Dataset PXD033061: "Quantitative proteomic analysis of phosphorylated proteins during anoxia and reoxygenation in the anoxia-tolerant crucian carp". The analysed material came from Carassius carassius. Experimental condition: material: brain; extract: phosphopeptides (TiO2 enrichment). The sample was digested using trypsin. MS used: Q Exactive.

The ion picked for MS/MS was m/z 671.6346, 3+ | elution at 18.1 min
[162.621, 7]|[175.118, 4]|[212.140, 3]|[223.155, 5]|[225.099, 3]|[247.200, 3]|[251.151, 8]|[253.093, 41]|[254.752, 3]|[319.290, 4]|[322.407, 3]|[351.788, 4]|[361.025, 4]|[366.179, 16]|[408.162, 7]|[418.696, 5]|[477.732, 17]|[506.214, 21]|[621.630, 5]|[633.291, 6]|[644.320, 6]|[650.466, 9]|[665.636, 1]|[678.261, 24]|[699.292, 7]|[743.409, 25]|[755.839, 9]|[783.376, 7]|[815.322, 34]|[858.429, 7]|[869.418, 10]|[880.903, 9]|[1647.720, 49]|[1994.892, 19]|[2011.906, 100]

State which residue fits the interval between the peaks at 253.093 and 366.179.
Peak-to-peak difference 113.086; matches leucine or isoleucine (L/I), residue mass 113.084.

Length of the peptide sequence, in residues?
The peptide has 17 residues.

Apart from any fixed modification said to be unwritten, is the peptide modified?
Yes, it carries carbamidomethylation on C15.

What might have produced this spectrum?
  DHIHISHNMLHGDGC[Carbamidomethyl]NR	99%

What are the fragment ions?
- y1, 175.118
- int. HI-CO, 223.155
- y3^2, 225.099
- int. HI, 251.151
- b2, 253.093
- b3, 366.179
- y7^2, 408.162
- b8^2, 477.732
- y4, 506.214
- y16^3, 633.291
- precursor-H2O^3, 665.636
- y6, 678.261
- y12^2, 699.292
- y13^2, 755.839
- y7, 815.322
- y15^2, 880.903
- y14, 1647.720